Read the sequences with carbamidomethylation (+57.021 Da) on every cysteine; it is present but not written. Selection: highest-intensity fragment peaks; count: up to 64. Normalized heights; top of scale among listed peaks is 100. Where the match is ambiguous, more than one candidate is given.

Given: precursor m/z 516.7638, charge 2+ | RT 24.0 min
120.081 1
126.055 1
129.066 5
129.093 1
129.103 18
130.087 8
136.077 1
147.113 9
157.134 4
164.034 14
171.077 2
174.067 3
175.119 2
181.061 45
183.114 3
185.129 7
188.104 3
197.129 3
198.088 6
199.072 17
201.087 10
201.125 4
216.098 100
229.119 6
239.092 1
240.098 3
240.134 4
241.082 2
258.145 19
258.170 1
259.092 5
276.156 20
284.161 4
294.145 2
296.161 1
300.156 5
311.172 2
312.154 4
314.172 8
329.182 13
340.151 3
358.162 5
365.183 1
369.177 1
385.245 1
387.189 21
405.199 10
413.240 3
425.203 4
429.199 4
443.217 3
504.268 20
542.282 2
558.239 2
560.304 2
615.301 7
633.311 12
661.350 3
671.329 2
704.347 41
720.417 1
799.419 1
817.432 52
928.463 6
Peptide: SQLAEVEEK, probability 99%
PTMs: none
Precursor mass error: -0.4 ppm
Neutral mass: 1031.513 Da
Peak annotations: 129.103: y(1)-18, 130.087: y(1)-17, 147.113: y(1), 157.134: int. LA-28, 185.129: int. LA, 188.104: a(2), 198.088: b(2)-18, 199.072: b(2)-17, 201.087: int. AE, 201.125: int. EV-28, 216.098: b(2), 229.119: int. EV, 241.082: int. EE-18, 258.145: y(2)-18, 259.092: int. EE, 276.156: y(2), 296.161: int. LAE-18, 300.156: int. AEV, 311.172: b(3)-18, 312.154: b(3)-17, 314.172: int. LAE, 329.182: b(3), 340.151: int. EVE-18, 358.162: int. EVE, 387.189: y(3)-18, 405.199: y(3), 413.240: int. LAEV, 429.199: int. AEVE, 504.268: y(4), 615.301: y(5)-18, 633.311: y(5), 704.347: y(6), 799.419: y(7)-18, 817.432: y(7), 928.463: y(8)-17

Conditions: The origin of the sample is Homo sapiens. Fragmentation type: HCD.